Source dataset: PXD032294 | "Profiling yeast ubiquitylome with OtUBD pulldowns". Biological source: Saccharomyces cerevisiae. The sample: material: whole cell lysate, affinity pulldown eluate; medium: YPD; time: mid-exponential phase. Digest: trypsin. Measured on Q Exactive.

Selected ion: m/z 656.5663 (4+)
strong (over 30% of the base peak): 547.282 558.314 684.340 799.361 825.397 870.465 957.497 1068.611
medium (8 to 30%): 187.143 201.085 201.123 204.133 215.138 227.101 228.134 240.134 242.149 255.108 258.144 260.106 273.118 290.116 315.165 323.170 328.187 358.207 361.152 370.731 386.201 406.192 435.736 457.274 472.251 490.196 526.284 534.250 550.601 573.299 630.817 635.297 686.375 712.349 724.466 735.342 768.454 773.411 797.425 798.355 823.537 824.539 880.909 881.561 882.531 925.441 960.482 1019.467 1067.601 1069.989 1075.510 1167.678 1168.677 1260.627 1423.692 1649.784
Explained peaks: y(5) (547.282), y(6) +H (684.340), y(7) +I (797.425), y(8) +Y (960.482), y(9) +D (1075.510), y(11) +GK (1260.627), y(11)^2+ (630.817), y(12) +Y (1423.692), y(12)^2+ (712.349), y(14) +PE (1649.784), y(14)^2+ (825.397), y(14)^3+ (550.601), y(16)^2+ +AE (925.441), y(18)^2+ +GM (1019.467), y(19)^2+ +T (1069.989), b(3) +GGI (228.134), b(4) +S (315.165), b(5) +A (386.201), y(2)-17 (273.118), y(15)-18^2+ (880.909), a(5) (358.207), GIS-18 internal (240.134), GIS internal (258.144), GMA internal (260.106), TGM internal (290.116), TGMA internal (361.152)
Shortlist: {"GGISAVTGMAEPEYGKDYIHSVADR": "confident"}
PTMs: none
Calculated monoisotopic mass: 2622.2384 Da
Precursor error: -0.9 ppm
Matched intensity: 42%
Bonds covered: 14 of 24
Protein's organism: Saccharomyces cerevisiae
Order not shown by the fragments: G1-I3, G8-M9, A10-E11, P12-E13, G15-K16, S21-R25